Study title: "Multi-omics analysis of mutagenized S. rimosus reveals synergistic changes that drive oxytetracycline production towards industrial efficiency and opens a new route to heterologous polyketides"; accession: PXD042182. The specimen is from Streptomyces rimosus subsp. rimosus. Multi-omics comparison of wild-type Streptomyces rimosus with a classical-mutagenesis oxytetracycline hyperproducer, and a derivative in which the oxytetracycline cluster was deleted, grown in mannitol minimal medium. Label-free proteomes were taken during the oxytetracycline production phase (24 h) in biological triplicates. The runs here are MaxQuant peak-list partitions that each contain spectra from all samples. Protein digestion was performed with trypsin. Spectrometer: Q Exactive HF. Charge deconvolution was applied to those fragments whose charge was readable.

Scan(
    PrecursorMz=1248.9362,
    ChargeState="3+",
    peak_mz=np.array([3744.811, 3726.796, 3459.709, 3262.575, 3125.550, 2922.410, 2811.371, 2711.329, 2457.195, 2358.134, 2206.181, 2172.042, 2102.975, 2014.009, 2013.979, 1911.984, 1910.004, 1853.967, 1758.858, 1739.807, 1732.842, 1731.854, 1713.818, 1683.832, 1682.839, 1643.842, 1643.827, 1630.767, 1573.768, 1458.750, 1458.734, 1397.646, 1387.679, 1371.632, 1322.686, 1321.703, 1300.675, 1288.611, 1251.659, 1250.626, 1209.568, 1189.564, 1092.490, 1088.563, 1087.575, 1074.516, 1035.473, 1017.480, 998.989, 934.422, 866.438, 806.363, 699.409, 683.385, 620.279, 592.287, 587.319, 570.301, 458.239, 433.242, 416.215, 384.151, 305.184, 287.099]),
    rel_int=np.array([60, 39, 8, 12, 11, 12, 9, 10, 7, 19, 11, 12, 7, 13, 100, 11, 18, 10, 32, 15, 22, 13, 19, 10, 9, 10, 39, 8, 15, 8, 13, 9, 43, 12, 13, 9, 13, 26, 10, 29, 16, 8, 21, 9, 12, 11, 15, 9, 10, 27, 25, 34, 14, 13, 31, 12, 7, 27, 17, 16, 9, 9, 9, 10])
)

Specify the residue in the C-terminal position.
The residue is lysine (K).

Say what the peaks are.
305.184 = y3; 433.242 = y4; 570.301 = y5; 683.385 = y6; 1087.575 = y9; 1321.703 = y11; 1458.750 = y12; 1643.827 = y14; 1758.858 = y15; 2013.979 = y18; 2172.042 = y20; 2358.134 = y21; 2457.195 = y22; 2811.371 = y26; 3125.550 = y28; 3262.575 = y29; 287.099 = b3; 384.151 = b4; 620.279 = b6; 806.363 = b7; 934.422 = b8; 1035.473 = b9; 1092.490 = b10; 1288.611 = b12; 1387.679 = b13; 1573.768 = b14; 1630.767 = b15; 1731.854 = b16; 416.215 = y4-NH3; 998.989 = y18-NH3++; 2922.410 = y27-NH3; 1713.818 = b16-H2O; 592.287 = a6; 3744.811 = precursor

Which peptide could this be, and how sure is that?
DGNPVHWQTGPVVWGTPGTN[Deamidated]GQHAYYQLLHQGTK (firm)

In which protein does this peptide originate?
Glucose-6-phosphate isomerase (pgi, A0ABY3Z9F7), residues 367 to 400.

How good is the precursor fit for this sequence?
m/z (calc) = 1248.9363; error = 0.0 ppm.